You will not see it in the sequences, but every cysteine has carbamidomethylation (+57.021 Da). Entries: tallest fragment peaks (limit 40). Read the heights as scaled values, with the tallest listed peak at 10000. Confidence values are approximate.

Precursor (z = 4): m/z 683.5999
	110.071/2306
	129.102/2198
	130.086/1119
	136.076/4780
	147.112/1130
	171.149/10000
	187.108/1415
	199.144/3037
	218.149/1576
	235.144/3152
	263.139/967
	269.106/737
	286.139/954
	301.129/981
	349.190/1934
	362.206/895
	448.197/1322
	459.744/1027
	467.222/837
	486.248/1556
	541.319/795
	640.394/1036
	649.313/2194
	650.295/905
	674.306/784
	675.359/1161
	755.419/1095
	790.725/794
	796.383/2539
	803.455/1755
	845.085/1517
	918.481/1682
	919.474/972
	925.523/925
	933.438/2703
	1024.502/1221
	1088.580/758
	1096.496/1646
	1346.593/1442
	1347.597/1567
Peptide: VVYVARNAKDVAVSYYHFYHMAK
Confidence: 0.99
Chemical formula: C128H187N33O32S | Calculated monoisotopic mass: 2730.3741 Da | Explained intensity: 80% | Stretches of unproven order: V4-V13, S14-Y15
Identified fragments:
* 110.071 = imm(H)
* 129.102 = y1-H2O
* 130.086 = y1-NH3
* 136.076 = imm(Y)
* 147.112 = y1
* 171.149 = a2
* 187.108 = internal VS
* 199.144 = b2
* 218.149 = y2
* 235.144 = internal VY-CO
* 263.139 = internal VY
* 269.106 = internal HM
* 286.139 = internal DVA
* 301.129 = internal YH
* 349.190 = y3
* 362.206 = b3
* 448.197 = internal YHF
* 467.222 = y7^2
* 486.248 = y4
* 649.313 = y5
* 790.725 = y20^3
* 796.383 = y6
* 845.085 = y21^3
* 933.438 = y7
* 1096.496 = y8
* 1346.593 = y10
* 1347.597 = y10 iso1

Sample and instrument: The biological material was derived from Homo sapiens. Enzyme: trypsin. The spectra were recorded with HCD fragmentation.